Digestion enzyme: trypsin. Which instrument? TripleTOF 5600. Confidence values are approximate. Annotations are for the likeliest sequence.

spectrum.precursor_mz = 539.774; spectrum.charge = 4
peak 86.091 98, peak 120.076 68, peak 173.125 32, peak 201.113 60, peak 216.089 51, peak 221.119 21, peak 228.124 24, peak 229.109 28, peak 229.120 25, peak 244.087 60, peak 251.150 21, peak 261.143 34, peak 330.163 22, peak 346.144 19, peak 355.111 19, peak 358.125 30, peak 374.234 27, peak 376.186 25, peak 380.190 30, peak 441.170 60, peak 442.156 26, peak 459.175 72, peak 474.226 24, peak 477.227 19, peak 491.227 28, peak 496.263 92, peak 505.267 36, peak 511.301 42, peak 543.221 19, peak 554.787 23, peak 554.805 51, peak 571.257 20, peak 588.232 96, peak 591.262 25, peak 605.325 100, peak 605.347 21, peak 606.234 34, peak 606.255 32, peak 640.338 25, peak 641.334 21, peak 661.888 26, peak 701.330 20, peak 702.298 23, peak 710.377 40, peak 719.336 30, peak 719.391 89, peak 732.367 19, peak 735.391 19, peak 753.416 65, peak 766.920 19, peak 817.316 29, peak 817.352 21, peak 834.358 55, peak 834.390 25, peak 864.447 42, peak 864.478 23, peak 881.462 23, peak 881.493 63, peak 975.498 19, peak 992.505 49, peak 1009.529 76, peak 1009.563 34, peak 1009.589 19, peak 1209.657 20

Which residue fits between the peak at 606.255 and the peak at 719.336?
The residue matching the gap of 113.081 is leucine or isoleucine (L/I), residue mass 113.084.

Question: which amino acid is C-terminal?
Lysine (K)

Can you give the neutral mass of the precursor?
2155.067 Da, from (m/z − 1.00728) × 4.

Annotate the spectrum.
y3 at 374.234, y4 at 511.301, y5 at 640.338, y6 at 753.416, y7 at 881.493, y8 at 1009.529, y8++ at 505.267, y9++ at 554.805, y10 at 1209.657, y10++ at 605.325, y11++ at 661.888, y12++ at 719.391, b4 at 459.175, b5 at 606.255, b6 at 719.336, b7 at 834.358, y7-NH3 at 864.447, y8-NH3 at 992.505, y8-H2O++ at 496.263, y12-H2O++ at 710.377, y13-H2O++ at 766.920, b4-H2O at 441.170, b4-NH3 at 442.156, b5-H2O at 588.232, b6-H2O at 701.330, b6-NH3 at 702.298, b7-NH3 at 817.352, HL internal at 251.150, DLT internal at 330.163, FLD internal at 376.186, IEH internal at 380.190

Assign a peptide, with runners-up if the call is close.
NENTFLDLTVQQIEHLNK
Posterior probability: 0.99

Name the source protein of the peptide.
UTP--glucose-1-phosphate uridylyltransferase (UGP2, Q16851), residues 134 to 151.